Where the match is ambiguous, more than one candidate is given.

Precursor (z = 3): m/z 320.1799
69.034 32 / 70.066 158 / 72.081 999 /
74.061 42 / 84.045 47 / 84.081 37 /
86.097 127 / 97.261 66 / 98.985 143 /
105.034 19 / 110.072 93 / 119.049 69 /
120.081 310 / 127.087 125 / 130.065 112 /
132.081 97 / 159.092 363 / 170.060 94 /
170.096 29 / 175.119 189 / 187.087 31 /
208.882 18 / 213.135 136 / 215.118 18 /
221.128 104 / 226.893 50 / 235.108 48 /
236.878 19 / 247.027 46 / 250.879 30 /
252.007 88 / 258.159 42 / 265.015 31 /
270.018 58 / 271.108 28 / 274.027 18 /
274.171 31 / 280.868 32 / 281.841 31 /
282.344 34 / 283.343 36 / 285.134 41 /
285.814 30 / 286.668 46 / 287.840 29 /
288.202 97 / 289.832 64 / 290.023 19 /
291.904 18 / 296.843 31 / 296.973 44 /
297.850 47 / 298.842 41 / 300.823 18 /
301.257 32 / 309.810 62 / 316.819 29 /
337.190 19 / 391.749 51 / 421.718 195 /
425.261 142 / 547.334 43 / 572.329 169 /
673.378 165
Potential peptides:
1. VWTFHLR: 0.99
Explained intensity: 58%; Cleavages seen: 5 of 6; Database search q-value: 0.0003
Interpreted peaks: 72.081 -> V immonium, 74.061 -> T immonium, 86.097 -> L/I immonium, 110.072 -> H immonium, 120.081 -> F immonium, 159.092 -> W immonium, 175.119 -> y1, 213.135 -> y3(2+), 258.159 -> a2, 285.134 -> int FH, 286.668 -> y4(2+), 288.202 -> y2, 337.190 -> y5(2+), 421.718 -> y6-NH3(2+), 425.261 -> y3, 572.329 -> y4, 673.378 -> y5

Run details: Peptides were produced with trypsin as the protease. Precursor fragmentation: HCD.